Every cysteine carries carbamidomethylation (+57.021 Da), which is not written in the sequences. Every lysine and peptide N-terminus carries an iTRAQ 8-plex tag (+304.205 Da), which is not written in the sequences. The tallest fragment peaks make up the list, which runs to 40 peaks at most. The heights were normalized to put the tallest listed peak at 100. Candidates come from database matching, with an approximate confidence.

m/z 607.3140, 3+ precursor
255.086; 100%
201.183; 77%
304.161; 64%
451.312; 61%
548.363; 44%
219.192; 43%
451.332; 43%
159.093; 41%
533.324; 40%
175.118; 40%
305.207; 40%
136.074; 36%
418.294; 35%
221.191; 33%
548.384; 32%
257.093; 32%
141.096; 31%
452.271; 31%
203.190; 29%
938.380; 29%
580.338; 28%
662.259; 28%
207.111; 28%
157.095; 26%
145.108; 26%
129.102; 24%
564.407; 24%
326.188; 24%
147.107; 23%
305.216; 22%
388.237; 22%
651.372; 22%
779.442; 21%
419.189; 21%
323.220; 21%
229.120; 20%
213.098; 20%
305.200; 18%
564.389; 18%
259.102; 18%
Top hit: TLQAALDWACGPGR 0.60 or other 0.40
Peak identities:
159.093  Imm-W
175.118  y1

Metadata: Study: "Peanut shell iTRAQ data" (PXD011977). Species sampled: Arachis hypogaea. Conditions of this sample: run type: fraction series; material: shell; extract: high-pH reversed-phase peptide fraction; itraq channels: mixed treatment conditions. Proteins were subjected to digestion with trypsin. For these measurements the instrument was TripleTOF 5600.